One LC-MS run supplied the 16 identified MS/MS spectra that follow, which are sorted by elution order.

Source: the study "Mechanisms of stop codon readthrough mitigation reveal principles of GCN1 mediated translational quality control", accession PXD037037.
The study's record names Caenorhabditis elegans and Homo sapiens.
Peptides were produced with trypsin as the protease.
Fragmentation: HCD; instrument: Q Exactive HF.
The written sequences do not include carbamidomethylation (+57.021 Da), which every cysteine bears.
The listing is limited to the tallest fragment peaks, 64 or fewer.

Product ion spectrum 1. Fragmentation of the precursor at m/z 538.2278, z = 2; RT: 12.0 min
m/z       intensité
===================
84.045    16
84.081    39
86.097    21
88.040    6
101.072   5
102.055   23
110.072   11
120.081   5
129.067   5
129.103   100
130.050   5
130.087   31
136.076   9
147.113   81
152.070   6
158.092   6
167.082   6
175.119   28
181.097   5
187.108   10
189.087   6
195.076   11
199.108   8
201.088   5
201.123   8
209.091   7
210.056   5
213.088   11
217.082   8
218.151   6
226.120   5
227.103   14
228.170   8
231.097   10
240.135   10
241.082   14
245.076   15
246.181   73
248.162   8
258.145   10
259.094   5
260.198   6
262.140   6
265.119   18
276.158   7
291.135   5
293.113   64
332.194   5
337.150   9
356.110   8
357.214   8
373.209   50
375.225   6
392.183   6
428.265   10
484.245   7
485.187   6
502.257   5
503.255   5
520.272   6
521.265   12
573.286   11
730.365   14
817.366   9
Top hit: EEDEAEPEK (confident, 99%)
PTMs: none
Molecular formula: C43H66N10O22
Intensity explained: 46%
Labelled peaks: 84.045 [imm E-H2O]; 84.081 [imm K-NH3]; 88.040 [imm D]; 102.055 [a1]; 129.103 [y1-H2O]; 130.087 [y1-NH3]; 147.113 [y1]; 231.097 [a2]; 241.082 [b2-H2O]; 258.145 [y2-H2O]; 259.094 [b2]; 276.158 [y2]; 356.110 [b3-H2O]; 373.209 [y3]; 484.245 [y4-H2O]; 502.257 [y4]; 573.286 [y5]; 817.366 [y7]

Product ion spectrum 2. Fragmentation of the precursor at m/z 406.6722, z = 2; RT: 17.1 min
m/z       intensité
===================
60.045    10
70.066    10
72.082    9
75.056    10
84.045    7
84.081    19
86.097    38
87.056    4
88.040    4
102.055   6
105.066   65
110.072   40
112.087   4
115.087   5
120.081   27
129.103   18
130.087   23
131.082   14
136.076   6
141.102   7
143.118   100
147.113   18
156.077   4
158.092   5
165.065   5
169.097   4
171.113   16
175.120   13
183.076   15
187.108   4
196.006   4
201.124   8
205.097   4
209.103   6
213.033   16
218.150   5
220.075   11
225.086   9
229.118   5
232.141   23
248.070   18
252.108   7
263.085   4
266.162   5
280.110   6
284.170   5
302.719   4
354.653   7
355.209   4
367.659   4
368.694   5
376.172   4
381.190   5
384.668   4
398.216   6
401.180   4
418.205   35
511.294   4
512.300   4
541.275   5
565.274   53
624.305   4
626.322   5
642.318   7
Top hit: SCFGEGR (fairly confident, 85%) / none of these (doubtful, 15%)
PTMs: only the fixed ones
Molecular formula: C32H49N11O12S
Intensity explained: 26%
Labelled peaks: 60.045 [a1]; 84.045 [imm E-H2O]; 102.055 [imm E]; 112.087 [imm R-NH3]; 120.081 [imm F]; 158.092 [y1-NH3]; 175.120 [y1]; 220.075 [a2]; 232.141 [y2]; 248.070 [b2]; 401.180 [y4-NH3]; 418.205 [y4]; 565.274 [y5]

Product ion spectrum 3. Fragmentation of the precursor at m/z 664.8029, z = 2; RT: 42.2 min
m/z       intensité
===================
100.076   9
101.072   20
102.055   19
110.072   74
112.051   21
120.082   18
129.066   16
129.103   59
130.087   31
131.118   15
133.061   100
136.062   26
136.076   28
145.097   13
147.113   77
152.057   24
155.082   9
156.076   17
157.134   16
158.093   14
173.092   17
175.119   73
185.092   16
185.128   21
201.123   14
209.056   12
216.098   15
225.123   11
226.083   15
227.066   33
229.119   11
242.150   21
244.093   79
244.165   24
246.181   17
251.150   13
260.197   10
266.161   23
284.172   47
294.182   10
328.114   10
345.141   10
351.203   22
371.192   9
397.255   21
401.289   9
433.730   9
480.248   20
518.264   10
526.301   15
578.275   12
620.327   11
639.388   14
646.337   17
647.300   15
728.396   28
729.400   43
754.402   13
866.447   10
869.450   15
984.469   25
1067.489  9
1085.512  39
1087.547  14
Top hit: DQTDDDLELHK (confident, 99%)
PTMs: none
Molecular formula: C54H85N15O24
Intensity explained: 45%
Labelled peaks: 101.072 [imm Q]; 102.055 [imm E]; 110.072 [imm H]; 129.103 [y1-H2O]; 130.087 [y1-NH3]; 147.113 [y1]; 216.098 [a2]; 226.083 [b2-H2O]; 227.066 [b2-NH3]; 244.093 [b2]; 266.161 [y2-H2O]; 284.172 [y2]; 328.114 [b3-NH3]; 345.141 [b3]; 397.255 [y3]; 526.301 [y4]; 639.388 [y5]; 754.402 [y6]; 869.450 [y7]; 984.469 [y8]; 1067.489 [y9-H2O]; 1085.512 [y9]

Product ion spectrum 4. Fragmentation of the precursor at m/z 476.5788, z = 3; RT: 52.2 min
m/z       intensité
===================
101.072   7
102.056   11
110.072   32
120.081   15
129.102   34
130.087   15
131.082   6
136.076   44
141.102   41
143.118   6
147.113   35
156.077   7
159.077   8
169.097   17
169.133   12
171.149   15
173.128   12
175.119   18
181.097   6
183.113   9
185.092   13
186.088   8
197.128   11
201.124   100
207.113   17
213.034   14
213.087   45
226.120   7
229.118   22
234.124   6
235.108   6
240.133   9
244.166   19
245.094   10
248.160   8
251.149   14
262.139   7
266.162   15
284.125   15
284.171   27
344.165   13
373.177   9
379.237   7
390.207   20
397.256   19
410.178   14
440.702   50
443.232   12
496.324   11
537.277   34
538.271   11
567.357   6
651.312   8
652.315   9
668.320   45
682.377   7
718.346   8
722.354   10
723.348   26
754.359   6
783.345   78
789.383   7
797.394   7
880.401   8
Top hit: M(ox)PVVTSDDAVIHK (confident, 99%)
PTMs: oxidation on M1
Molecular formula: C61H102N16O21S
Intensity explained: 23%
Labelled peaks: 110.072 [imm H]; 129.102 [y1-H2O]; 130.087 [y1-NH3]; 147.113 [y1]; 181.097 [b2-CH4SO]; 245.094 [b2]; 266.162 [y2-H2O]; 284.171 [y2]; 344.165 [b3]; 379.237 [b4-CH4SO]; 390.207 [y7-H2O²⁺]; 397.256 [y3]; 443.232 [b4]; 496.324 [y4]; 567.357 [y5]

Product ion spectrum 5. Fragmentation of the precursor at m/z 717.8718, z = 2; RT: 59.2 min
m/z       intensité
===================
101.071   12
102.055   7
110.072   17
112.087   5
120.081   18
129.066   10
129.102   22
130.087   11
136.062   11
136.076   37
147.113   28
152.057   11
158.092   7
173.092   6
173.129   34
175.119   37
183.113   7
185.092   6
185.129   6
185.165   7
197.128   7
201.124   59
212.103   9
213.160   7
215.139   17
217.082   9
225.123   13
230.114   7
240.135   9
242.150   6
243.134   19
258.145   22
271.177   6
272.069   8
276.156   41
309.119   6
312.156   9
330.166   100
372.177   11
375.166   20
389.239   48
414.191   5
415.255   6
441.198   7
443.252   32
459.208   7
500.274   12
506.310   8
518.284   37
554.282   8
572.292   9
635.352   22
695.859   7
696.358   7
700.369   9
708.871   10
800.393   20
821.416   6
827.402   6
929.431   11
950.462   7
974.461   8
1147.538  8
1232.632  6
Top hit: VTRQEADEFALR (confident, 99%)
PTMs: none
Molecular formula: C61H99N19O21
Intensity explained: 29%
Labelled peaks: 101.071 [imm Q]; 102.055 [imm E]; 112.087 [imm R-NH3]; 120.081 [imm F]; 158.092 [y1-NH3]; 173.129 [a2]; 175.119 [y1]; 183.113 [b2-H2O]; 201.124 [b2]; 271.177 [y2-NH3]; 506.310 [y4]; 635.352 [y5]; 708.871 [parent-H2O²⁺]; 800.393 [b7]; 821.416 [y7]; 929.431 [b8]; 950.462 [y8]; 1147.538 [b10]

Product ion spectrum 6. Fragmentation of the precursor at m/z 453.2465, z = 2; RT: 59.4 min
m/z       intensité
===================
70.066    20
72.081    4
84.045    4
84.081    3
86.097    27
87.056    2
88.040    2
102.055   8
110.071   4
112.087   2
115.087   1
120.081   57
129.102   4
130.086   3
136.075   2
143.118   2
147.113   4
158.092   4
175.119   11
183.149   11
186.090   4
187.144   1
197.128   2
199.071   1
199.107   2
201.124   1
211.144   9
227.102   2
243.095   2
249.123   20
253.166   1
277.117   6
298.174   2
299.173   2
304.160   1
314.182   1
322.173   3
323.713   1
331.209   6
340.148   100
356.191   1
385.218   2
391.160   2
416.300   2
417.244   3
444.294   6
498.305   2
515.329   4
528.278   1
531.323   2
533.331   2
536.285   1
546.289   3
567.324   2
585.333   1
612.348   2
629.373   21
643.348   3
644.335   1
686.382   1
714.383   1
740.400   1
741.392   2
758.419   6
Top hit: FENALGVR (confident, 99%)
PTMs: none
Molecular formula: C40H64N12O12
Intensity explained: 48%
Labelled peaks: 72.081 [imm V]; 84.045 [imm E-H2O]; 86.097 [imm L/I]; 87.056 [imm N]; 102.055 [imm E]; 112.087 [imm R-NH3]; 120.081 [imm F]; 158.092 [y1-NH3]; 175.119 [y1]; 249.123 [a2]; 277.117 [b2]; 299.173 [NAL internal]; 314.182 [y3-NH3]; 331.209 [y3]; 356.191 [NALG internal]; 391.160 [b3]; 444.294 [y4]; 498.305 [y5-NH3]; 515.329 [y5]; 612.348 [y6-NH3]; 629.373 [y6]; 740.400 [y7-H2O]; 741.392 [y7-NH3]; 758.419 [y7]

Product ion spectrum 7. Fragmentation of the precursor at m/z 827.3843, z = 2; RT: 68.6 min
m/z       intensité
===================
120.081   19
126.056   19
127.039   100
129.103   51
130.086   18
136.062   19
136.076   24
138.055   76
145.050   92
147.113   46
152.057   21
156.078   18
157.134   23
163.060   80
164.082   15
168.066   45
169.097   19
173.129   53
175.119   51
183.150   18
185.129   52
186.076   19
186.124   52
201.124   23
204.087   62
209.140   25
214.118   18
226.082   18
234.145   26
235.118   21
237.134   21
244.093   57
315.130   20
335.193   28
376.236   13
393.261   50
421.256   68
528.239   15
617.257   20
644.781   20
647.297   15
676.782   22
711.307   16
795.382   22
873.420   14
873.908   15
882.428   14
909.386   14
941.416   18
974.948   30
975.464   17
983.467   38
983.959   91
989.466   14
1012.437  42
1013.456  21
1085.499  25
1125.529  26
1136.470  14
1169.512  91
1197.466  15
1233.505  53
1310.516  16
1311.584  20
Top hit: ALVHPYFDNM(ox)DTSK (confident, 99%)
PTMs: oxidation on M10
Molecular formula: C73H108N18O24S
Intensity explained: 30%
Labelled peaks: 120.081 [imm F]; 129.103 [y1-H2O]; 130.086 [y1-NH3]; 136.076 [imm Y]; 147.113 [y1]; 157.134 [a2]; 185.129 [b2]; 234.145 [y2]; 335.193 [y3]; 393.261 [a4]; 421.256 [b4]; 617.257 [y10²⁺]; 647.297 [y6-CH4SO]; 676.782 [y11-H2O²⁺]; 795.382 [parent-CH4SO²⁺]; 1169.512 [y10-CH4SO]; 1233.505 [y10]

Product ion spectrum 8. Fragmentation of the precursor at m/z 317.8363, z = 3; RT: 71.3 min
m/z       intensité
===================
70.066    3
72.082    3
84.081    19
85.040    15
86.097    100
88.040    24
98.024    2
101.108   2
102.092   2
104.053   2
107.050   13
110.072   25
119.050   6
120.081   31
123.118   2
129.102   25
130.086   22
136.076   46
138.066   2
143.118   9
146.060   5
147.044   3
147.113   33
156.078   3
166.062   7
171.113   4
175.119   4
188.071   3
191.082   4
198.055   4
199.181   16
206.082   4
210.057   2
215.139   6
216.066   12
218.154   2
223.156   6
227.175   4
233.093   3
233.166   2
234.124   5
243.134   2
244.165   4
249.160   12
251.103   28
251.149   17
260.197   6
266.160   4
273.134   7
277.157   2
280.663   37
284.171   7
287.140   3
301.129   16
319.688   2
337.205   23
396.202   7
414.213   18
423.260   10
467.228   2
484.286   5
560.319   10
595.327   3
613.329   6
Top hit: DYLHYIK (confident, 98%)
PTMs: none
Molecular formula: C46H66N10O12
Intensity explained: 68%
Labelled peaks: 84.081 [imm K-NH3]; 86.097 [imm L/I]; 88.040 [a1]; 101.108 [imm K]; 110.072 [imm H]; 129.102 [y1-H2O]; 130.086 [y1-NH3]; 136.076 [imm Y]; 147.113 [y1]; 223.156 [LH-CO internal]; 249.160 [YL-CO internal]; 251.103 [a2]; 251.149 [LH internal]; 260.197 [y2]; 273.134 [HY-CO internal]; 277.157 [YL internal]; 280.663 [y4²⁺]; 301.129 [HY internal]; 337.205 [y5²⁺]; 414.213 [YLH internal]; 423.260 [y3]; 560.319 [y4]

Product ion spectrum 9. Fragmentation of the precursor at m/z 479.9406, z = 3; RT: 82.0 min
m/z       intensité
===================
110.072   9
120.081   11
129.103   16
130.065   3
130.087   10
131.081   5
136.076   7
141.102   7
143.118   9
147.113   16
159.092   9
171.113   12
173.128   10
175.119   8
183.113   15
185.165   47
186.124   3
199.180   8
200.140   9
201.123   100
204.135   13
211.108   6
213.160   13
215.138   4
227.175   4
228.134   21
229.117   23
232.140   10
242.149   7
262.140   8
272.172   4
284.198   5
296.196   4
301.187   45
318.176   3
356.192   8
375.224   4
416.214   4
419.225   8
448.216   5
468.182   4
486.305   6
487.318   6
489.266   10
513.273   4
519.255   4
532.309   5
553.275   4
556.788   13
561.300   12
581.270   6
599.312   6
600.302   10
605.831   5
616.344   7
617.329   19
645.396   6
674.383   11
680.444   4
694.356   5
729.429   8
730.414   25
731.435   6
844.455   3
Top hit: IVISADGHLITNGK (confident, 99%)
PTMs: none
Molecular formula: C63H108N18O20
Intensity explained: 24%
Labelled peaks: 110.072 [imm H]; 129.103 [y1-H2O]; 130.087 [y1-NH3]; 147.113 [y1]; 185.165 [a2]; 186.124 [y2-H2O]; 204.135 [y2]; 213.160 [b2]; 318.176 [y3]; 419.225 [y4]; 513.273 [y10²⁺]; 532.309 [y5]; 556.788 [y11²⁺]; 645.396 [y6]

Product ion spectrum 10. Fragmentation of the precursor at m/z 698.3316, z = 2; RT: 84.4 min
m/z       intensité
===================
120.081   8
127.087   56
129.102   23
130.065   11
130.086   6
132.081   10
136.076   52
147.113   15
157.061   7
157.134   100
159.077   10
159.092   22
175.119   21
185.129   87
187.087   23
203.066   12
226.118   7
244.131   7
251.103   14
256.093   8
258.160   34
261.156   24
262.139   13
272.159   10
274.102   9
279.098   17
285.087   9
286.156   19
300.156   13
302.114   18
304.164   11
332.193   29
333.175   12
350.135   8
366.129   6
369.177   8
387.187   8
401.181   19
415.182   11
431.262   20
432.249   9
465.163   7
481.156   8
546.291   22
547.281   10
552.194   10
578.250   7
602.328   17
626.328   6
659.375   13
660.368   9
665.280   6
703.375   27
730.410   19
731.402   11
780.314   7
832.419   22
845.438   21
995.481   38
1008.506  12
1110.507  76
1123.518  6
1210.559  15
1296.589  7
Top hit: VWDYETGQLER (confident, 99%)
PTMs: none
Molecular formula: C62H90N16O21
Intensity explained: 31%
Labelled peaks: 136.076 [imm Y]; 159.092 [imm W]; 175.119 [y1]; 258.160 [a2]; 286.156 [b2]; 304.164 [y2]; 401.181 [b3]; 602.328 [y5]; 703.375 [y6]; 832.419 [y7]; 995.481 [y8]; 1110.507 [y9]; 1296.589 [y10]
Further peaks fit a co-eluting peptide: LASDYDALDVANK, 2+, precursor 697.84. Ions: 147.113 [y1]; 185.129 [b2]; 261.156 [y2]; 272.159 [b3]; 332.193 [y3]; 387.187 [b4]; 431.262 [y4]; 546.291 [y5]; 659.375 [y6]; 665.280 [b6]; 730.410 [y7]; 845.438 [y8]; 1008.506 [y9]; 1210.559 [y11]

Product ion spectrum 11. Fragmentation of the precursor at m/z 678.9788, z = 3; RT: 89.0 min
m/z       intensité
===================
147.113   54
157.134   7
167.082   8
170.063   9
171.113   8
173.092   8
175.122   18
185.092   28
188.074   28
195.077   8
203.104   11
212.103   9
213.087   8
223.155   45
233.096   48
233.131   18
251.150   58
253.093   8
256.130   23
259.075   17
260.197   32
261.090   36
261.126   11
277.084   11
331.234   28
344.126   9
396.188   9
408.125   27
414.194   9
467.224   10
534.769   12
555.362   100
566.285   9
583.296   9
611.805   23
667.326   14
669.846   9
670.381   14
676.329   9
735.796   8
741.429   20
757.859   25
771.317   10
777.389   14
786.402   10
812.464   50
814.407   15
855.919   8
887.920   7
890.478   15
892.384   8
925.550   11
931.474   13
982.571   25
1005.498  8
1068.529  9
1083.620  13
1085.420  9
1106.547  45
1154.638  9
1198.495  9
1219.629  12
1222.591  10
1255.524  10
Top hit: MEM(ox)LYEGPHDDEAAVAIK (confident, 98%)
PTMs: oxidation on M3
Molecular formula: C87H135N21O31S2
Intensity explained: 32%
Labelled peaks: 147.113 [y1]; 233.096 [a2]; 260.197 [y2]; 261.090 [b2]; 331.234 [y3]; 344.126 [b3-CH4SO]; 408.125 [b3]; 534.769 [y10²⁺]; 583.296 [y11²⁺]; 611.805 [y12²⁺]; 667.326 [y13-H2O²⁺]; 676.329 [y13²⁺]; 757.859 [y14²⁺]; 814.407 [y15²⁺]; 855.919 [y16-CH4SO²⁺]; 887.920 [y16²⁺]; 931.474 [y9]; 1068.529 [y10]

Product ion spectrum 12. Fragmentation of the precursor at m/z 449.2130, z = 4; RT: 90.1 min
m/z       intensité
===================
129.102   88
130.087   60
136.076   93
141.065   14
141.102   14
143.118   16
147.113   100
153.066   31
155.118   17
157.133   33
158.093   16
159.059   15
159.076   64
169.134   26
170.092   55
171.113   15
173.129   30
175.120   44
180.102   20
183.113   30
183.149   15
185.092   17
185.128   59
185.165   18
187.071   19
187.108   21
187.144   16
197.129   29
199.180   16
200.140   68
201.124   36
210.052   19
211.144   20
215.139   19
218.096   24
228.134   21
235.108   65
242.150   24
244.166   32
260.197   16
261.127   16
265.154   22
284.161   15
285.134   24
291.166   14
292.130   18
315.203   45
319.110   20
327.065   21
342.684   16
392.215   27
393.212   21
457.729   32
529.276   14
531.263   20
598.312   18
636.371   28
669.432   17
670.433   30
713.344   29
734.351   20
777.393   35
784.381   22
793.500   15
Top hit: NMDATTVFHTFHTGSK (fairly confident, 90%)
PTMs: none
Molecular formula: C78H116N22O25S
Intensity explained: 22%
Labelled peaks: 129.102 [y1-H2O]; 130.087 [y1-NH3]; 147.113 [y1]; 218.096 [a2]; 291.166 [y3]; 392.215 [y4]; 457.729 [y8²⁺]; 529.276 [y5]; 531.263 [y9²⁺]; 777.393 [y7]

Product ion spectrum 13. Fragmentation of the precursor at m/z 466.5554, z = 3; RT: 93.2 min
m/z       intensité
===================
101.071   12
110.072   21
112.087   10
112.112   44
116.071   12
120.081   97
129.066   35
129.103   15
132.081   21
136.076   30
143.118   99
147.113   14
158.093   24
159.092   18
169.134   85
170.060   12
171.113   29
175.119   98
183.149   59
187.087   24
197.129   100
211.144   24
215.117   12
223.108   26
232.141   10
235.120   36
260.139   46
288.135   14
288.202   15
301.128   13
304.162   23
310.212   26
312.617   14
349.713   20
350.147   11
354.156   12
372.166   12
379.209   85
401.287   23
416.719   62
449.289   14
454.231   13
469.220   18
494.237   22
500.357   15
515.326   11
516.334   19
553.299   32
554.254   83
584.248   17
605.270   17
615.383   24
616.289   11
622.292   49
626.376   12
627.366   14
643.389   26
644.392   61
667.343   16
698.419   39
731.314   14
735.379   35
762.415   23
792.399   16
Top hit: DPHYAFLSYER (confident, 99%)
PTMs: none
Molecular formula: C65H88N16O19
Intensity explained: 25%
Labelled peaks: 110.072 [imm H]; 112.087 [imm R-NH3]; 120.081 [imm F]; 136.076 [imm Y]; 158.093 [y1-NH3]; 175.119 [y1]; 304.162 [y2]; 350.147 [b3]; 372.166 [HYA internal]; 469.220 [PHYA internal]; 554.254 [y4]; 584.248 [b5]; 616.289 [PHYAF internal]; 667.343 [y5]; 731.314 [b6]
Further peaks fit a co-eluting peptide: GIM(ox)DVLIR, 2+, precursor 466.77. Ions: 171.113 [b2]; 288.202 [y2]; 401.287 [y3]; 500.357 [y4]; 615.383 [y5]; 762.415 [y6]

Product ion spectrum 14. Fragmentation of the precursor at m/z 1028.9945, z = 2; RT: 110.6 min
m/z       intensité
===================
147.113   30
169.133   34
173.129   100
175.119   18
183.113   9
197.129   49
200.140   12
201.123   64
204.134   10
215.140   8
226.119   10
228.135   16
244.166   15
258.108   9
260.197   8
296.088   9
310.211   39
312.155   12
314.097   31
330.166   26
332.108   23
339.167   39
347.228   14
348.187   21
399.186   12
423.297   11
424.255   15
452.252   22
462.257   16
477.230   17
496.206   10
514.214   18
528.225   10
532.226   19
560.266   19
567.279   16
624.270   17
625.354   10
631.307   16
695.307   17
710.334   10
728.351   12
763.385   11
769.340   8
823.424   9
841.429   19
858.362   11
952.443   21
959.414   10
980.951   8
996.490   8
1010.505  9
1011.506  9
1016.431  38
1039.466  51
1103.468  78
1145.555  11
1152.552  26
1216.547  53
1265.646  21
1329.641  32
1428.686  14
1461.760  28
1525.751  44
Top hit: SIESDPVLLSGTYAM(ox)EGSGK (confident, 99%)
PTMs: oxidation on M15
Molecular formula: C87H141N21O34S
Intensity explained: 77%
Labelled peaks: 147.113 [y1]; 169.133 [PV-CO internal]; 173.129 [a2]; 183.113 [b2-H2O]; 197.129 [PV internal]; 201.123 [b2]; 204.134 [y2]; 310.211 [PVL internal]; 312.155 [b3-H2O]; 314.097 [ESD-H2O internal]; 330.166 [b3]; 332.108 [ESD internal]; 348.187 [y4]; 399.186 [b4-H2O]; 423.297 [PVLL internal]; 477.230 [y5]; 514.214 [b5-H2O]; 532.226 [b5]; 560.266 [y6-CH4SO]; 624.270 [y6]; 631.307 [y7-CH4SO]; 695.307 [y7]; 710.334 [b7-H2O]; 728.351 [b7]; 763.385 [y15²⁺]; 823.424 [b8-H2O]; 841.429 [b8]; 858.362 [y8]; 952.443 [y10-CH4SO]; 959.414 [y9]; 1016.431 [y10]; 1039.466 [y11-CH4SO]; 1103.468 [y11]; 1152.552 [y12-CH4SO]; 1216.547 [y12]; 1265.646 [y13-CH4SO]; 1329.641 [y13]; 1428.686 [y14]; 1461.760 [y15-CH4SO]; 1525.751 [y15]

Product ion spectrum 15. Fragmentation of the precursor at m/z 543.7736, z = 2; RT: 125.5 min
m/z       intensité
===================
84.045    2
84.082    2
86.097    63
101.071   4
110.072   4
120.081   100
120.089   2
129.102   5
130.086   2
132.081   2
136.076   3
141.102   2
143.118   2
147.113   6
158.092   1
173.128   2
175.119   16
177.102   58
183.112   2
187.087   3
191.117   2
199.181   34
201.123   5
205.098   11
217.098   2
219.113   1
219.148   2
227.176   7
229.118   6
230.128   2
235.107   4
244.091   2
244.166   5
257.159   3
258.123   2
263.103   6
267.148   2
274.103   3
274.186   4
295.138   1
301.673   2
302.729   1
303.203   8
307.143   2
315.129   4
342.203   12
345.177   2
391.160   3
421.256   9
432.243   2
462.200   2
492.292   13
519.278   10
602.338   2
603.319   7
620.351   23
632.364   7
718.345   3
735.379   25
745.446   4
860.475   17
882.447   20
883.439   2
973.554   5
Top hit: GFFDQAFVR (confident, 99%)
PTMs: none
Molecular formula: C52H71N13O13
Intensity explained: 57%
Labelled peaks: 84.045 [imm Q-NH3]; 101.071 [imm Q]; 120.081 [imm F]; 158.092 [y1-NH3]; 175.119 [y1]; 177.102 [a2]; 187.087 [b2-H2O]; 191.117 [AF-CO internal]; 205.098 [b2]; 219.113 [AF internal]; 235.107 [FD-CO internal]; 244.091 [DQ internal]; 257.159 [y2-NH3]; 263.103 [FD internal]; 274.186 [y2]; 315.129 [DQA internal]; 391.160 [FDQ internal]; 421.256 [y3]; 462.200 [FDQA internal]; 492.292 [y4]; 603.319 [y5-NH3]; 620.351 [y5]; 718.345 [y6-NH3]; 735.379 [y6]; 882.447 [y7]
Further peaks fit a co-eluting peptide: LLDLLSEGVK, 2+, precursor 543.83. Ions: 147.113 [y1]; 227.176 [b2]; 303.203 [y3]; 342.203 [b3]; 432.243 [y4]; 519.278 [y5]; 632.364 [y6]; 745.446 [y7]; 860.475 [y8]; 973.554 [y9]

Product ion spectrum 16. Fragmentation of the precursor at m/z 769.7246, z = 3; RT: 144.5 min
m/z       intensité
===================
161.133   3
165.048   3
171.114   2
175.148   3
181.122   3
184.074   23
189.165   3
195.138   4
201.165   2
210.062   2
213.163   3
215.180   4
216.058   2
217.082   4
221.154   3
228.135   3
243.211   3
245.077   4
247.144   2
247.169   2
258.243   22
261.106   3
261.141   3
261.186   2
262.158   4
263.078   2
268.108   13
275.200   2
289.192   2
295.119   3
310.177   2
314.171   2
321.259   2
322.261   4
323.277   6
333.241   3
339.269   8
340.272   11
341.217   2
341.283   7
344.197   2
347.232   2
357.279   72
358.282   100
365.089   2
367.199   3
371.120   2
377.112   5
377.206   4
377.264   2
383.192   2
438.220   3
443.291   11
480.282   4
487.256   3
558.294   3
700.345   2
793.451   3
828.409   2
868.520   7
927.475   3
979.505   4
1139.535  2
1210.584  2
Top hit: DEGSVLVQVVAACGEEAILGYK (fairly confident, 90%)
PTMs: only the fixed ones
Molecular formula: C100H163N25O35S
Intensity explained: 9%
Labelled peaks: 217.082 [a2]; 245.077 [b2]; 310.177 [y2]; 367.199 [y3]; 371.120 [b4-H2O]; 480.282 [y4]; 700.345 [b7]; 793.451 [y7]; 828.409 [b8]; 927.475 [b9]; 979.505 [y9]; 1139.535 [y10]; 1210.584 [y11]